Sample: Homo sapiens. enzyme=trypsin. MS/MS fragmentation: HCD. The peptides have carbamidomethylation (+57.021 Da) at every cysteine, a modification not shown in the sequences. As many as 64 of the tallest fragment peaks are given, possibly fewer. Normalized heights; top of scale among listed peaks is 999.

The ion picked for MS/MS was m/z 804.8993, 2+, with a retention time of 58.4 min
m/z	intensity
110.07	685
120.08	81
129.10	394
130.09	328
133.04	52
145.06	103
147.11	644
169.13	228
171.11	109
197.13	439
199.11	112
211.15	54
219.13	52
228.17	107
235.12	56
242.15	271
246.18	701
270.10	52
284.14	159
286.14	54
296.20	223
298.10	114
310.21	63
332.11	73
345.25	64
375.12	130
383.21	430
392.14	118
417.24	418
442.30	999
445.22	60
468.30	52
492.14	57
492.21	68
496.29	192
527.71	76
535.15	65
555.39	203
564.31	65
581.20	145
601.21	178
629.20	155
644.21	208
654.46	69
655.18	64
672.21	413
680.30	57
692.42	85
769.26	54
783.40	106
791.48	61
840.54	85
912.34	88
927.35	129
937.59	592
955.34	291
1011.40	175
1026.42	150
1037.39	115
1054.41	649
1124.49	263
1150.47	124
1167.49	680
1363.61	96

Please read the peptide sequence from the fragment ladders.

Given a precursor m/z of 804.8993 and a charge of 2+, the neutral mass equals 1607.784 Da.

Here is the y series, read from the C-terminus and starting from water plus a proton (19.018):
y1 147.11: +128.09 = K
y2 246.18: +99.07 = V
y3 345.25: +99.07 = V
y4 442.30: +97.05 = P
y5 555.39: +113.09 = L/I
y6 654.46: +99.07 = V
y7 840.54: +186.08 = W
y8 937.59: +97.05 = P
MH+ - last y ion: 671.20 = a gap, left open

The b series is read from the N-terminus and starts from a proton (1.007):
b? 145.06: +144.05 = a gap consistent with G + S
b? 375.12: +230.06 = a mass that would fit D + D
b? 535.15: +160.03 = C(+57.02)
b? 672.21: +137.06 = H
b? 769.26: +97.05 = P
b? 955.34: +186.08 = W
b? 1054.41: +99.07 = V
b? 1167.49: +113.08 = L/I
b? 1363.61: +196.12 = a gap consistent with P + V
Whole peptide (MH+, less water) minus the last b ion: 227.17 = a gap consistent with K + V

What the steps support is (144.05 Da)(230.06 Da)CHPWVLPVVK; they leave the rest open. L is written for L/I.

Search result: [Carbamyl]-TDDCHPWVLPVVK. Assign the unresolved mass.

The gap of 144.05 is [Carbamyl]-T, calculated 144.053.
The gap of 230.06 is DD, calculated 230.054.
Peptide mass: 1607.777 Da (calculated).

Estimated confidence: 99%
Peak annotations: 110.07 (imm(H)) | 129.10 (y1-18) | 130.09 (y1-17) | 133.04 (imm(C(cam))) | 145.06 (b1) | 147.11 (y1) | 169.13 (internal-PV-28) | 197.13 (internal-PV) | 211.15 (internal-LP) | 228.17 (y2-18) | 235.12 (internal-HP) | 246.18 (y2) | 270.10 (internal-CH-28) | 284.14 (internal-PW) | 296.20 (internal-PVV) | 298.10 (internal-CH) | 310.21 (internal-VLP) | 345.25 (y3) | 375.12 (b3) | 383.21 (internal-PWV) | 442.30 (y4) | 496.29 (internal-PWVL) | 527.71 (b8^2) | 535.15 (b4) | 555.39 (y5) | 644.21 (a5) | 654.46 (y6) | 672.21 (b5) | 692.42 (internal-PWVLPV) | 769.26 (b6) | 840.54 (y7) | 927.35 (a7) | 937.59 (y8) | 955.34 (b7) | 1026.42 (a8) | 1054.41 (b8) | 1167.49 (b9) | 1363.61 (b11)